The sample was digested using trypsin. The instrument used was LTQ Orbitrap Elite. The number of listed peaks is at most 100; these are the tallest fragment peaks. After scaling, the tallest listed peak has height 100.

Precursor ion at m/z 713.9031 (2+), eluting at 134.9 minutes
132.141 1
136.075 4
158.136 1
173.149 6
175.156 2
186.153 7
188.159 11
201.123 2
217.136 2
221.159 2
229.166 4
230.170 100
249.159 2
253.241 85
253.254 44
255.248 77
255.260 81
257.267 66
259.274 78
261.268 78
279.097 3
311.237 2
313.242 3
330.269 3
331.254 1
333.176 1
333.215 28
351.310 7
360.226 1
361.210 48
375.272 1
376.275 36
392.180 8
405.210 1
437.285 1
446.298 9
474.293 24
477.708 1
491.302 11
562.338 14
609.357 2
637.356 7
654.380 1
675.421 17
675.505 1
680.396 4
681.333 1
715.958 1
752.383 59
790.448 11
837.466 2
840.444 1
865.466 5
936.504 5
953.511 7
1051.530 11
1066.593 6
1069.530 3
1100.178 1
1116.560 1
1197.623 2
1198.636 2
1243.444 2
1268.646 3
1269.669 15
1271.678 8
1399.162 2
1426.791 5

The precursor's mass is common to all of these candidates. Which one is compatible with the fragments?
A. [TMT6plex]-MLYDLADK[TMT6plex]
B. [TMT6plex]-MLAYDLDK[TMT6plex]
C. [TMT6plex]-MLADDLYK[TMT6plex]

A
The b and y ions that match come to 14 for A, 8 for B and 6 for C.

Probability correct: 0.99
Peaks accounted for:
| m/z | ion |
|---|---|
| 136.08 | imm(Y) |
| 230.17 | intact tag |
| 333.22 | a1 |
| 361.21 | b1 |
| 376.28 | y1 |
| 392.18 | int(LYD) |
| 446.30 | a2 |
| 474.29 | b2 |
| 491.30 | y2 |
| 562.34 | y3 |
| 609.36 | a3 |
| 637.36 | b3 |
| 675.42 | y4 |
| 752.38 | b4 |
| 790.45 | y5 |
| 837.47 | a5 |
| 865.47 | b5 |
| 936.50 | b6 |
| 953.51 | y6 |
| 1051.53 | b7 |
| 1066.59 | y7 |
| 1426.79 | prec |